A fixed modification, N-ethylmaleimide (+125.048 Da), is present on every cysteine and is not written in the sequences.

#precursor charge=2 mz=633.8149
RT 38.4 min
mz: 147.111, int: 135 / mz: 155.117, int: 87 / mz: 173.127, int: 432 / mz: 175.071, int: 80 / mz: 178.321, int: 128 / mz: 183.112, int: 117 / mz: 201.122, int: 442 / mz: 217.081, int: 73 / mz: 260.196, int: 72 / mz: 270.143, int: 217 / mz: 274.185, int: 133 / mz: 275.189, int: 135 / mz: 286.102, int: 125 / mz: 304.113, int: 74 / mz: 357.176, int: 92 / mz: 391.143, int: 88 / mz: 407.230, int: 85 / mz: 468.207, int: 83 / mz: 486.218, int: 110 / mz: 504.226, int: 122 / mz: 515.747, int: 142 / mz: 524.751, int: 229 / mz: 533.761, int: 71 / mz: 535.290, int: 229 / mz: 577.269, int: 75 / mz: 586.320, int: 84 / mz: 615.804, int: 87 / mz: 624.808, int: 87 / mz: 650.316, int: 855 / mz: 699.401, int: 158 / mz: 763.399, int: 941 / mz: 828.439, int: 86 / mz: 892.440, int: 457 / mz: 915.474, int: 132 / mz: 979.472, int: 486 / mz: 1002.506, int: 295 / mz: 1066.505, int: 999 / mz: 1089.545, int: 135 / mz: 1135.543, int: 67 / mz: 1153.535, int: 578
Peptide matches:
1. LSSSEIDQM[Oxidation]IK (confidence 99%)
Chemical formula: C52H91N13O21S | Calculated monoisotopic mass: 1265.6173 Da | Matched intensity: 89% | Backbone bonds with an ion: 10 of 10 | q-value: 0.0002 | From protein: non-chaperonin molecular chaperone ATPase (FGENESH: predicted gene_9.267, A0A0K3CKS4) | Location: 530-540
Ions assigned: 1066.505 y9 | 763.399 y6 | 650.316 y5 | 1153.535 y10 | 979.472 y8 | 892.440 y7 | 201.122 b2 | 173.127 a2 | 1002.506 y9-CH4SO | 524.751 y9-H2O^2+ | 535.290 y4 | 270.143 b3-H2O | 699.401 y6-CH4SO | 147.111 y1 | 915.474 y8-CH4SO | 286.102 int SSE-H2O | 504.226 b5 | 183.112 b2-H2O | 486.218 b5-H2O | 357.176 b4-H2O | 391.143 int SSSE | 624.808 precursor-H2O^2+ | 828.439 y7-CH4SO | 407.230 y3 | 586.320 y5-CH4SO | 175.071 int SS | 577.269 y10^2+ | 304.113 int SSE | 217.081 int SE | 260.196 y2 | 533.761 y9^2+

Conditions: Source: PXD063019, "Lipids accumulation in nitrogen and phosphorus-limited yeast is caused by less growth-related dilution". Organisms in this study: Yarrowia lipolytica and Rhodotorula toruloides. Recorded for this sample: strain: IFO0880; material: cells; method: label-free data-dependent acquisition, Orbitrap Fusion Lumos. Peptides were generated by digestion with trypsin. Spectra were acquired by HCD fragmentation.